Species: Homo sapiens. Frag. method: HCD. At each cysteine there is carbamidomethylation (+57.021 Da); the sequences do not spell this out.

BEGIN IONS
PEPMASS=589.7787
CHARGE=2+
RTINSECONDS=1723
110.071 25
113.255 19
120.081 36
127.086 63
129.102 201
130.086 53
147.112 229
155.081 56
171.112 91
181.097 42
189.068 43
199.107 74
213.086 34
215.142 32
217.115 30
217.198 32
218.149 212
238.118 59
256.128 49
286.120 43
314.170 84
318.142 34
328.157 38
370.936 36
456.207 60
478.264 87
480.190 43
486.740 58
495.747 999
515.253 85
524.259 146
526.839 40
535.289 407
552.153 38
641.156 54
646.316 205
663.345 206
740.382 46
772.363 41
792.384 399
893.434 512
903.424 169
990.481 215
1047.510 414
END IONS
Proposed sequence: MGPTEQGPYAK [almost certain]
Modified residues: none
Chemical formula: C51H79N13O17S
Calculated mass: 1177.5438 Da
Precursor error: -0.8 ppm
Share of listed intensity explained: 86%
Protein: Chloride channel CLIC-like protein 1 (CLCC1, Q96S66)
Location: 404-414
Organism: Homo sapiens
Order not fixed by the main ion series: P8-Y9
Marked peaks: 147.112 = y1 | 218.149 = y2 | 478.264 = y4 | 535.289 = y5 | 663.345 = y6 | 792.384 = y7 | 893.434 = y8 | 990.481 = y9 | 495.747 = y9++ | 1047.510 = y10 | 524.259 = y10++ | 189.068 = b2 | 286.120 = b3 | 129.102 = y1-H2O | 130.086 = y1-NH3 | 646.316 = y6-NH3 | 486.740 = y9-H2O++ | 515.253 = y10-H2O++ | 127.086 = int. GP-CO | 155.081 = int. GP | 171.112 = int. PT-CO | 181.097 = int. PT-H2O | 199.107 = int. PT | 238.118 = int. GPT-H2O | 256.128 = int. GPT | 318.142 = int. GPY | 456.207 = int. PTEQ